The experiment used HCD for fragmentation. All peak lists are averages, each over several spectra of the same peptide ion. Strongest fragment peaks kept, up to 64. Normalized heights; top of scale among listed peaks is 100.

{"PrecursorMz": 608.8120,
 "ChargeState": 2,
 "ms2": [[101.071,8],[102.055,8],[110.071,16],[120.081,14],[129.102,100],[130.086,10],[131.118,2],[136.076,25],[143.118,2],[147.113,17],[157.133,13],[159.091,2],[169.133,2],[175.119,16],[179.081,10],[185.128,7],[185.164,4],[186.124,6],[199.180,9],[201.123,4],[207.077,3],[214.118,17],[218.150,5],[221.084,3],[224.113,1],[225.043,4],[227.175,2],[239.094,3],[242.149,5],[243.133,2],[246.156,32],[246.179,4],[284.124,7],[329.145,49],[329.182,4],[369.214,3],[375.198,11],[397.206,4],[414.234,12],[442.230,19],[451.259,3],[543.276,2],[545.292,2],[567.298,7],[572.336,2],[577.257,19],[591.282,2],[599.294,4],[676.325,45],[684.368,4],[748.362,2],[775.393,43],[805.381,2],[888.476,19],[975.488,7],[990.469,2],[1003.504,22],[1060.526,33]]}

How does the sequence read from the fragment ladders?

Charge 2+ and m/z 608.8120 put the neutral mass of the precursor at 1215.609 Da.

Reading the y ions from the C-terminus, with water plus a proton (19.018) as the start:
y1 175.119: +156.101 = R
y2 246.156: +71.037 = A
y3 375.198: +129.042 = E
y5 577.257: +202.059 = a gap, perhaps A + M, or C + V, or D + S
y6 676.325: +99.068 = V
y7 775.393: +99.068 = V
y8 888.476: +113.083 = L/I
y9 1003.504: +115.028 = D
y10 1060.526: +57.022 = G
The whole peptide (MH+) lies 156.09 above the last y ion, matching a gap, perhaps R, or G + V

We read the b series from the N-terminus, starting from a proton (1.007):
b2 214.118: +213.111 = a gap, perhaps G + R, or N + V
b3 329.145: +115.027 = D
b4 442.230: +113.085 = L/I

The steps fix <gap 156.09>GDLVV<gap 202.059>EAR, where a mass stands for residues that they leave open. L stands for leucine or isoleucine, which have the same mass.

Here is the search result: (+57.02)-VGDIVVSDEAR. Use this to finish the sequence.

156.09 = (+57.02)-V (calculated 156.090)
202.059 = SD (calculated 202.059)
The whole peptide comes to 1215.610 Da, against 1215.609 measured.

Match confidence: firm, 99%
Matched peaks: 102.055 E immonium | 129.102 a1 | 175.119 y1 | 186.124 a2 | 214.118 b2 | 246.156 y2 | 329.145 b3 | 375.198 y3 | 414.234 a4 | 442.230 b4 | 577.257 y5 | 676.325 y6 | 775.393 y7 | 888.476 y8 | 1003.504 y9 | 1060.526 y10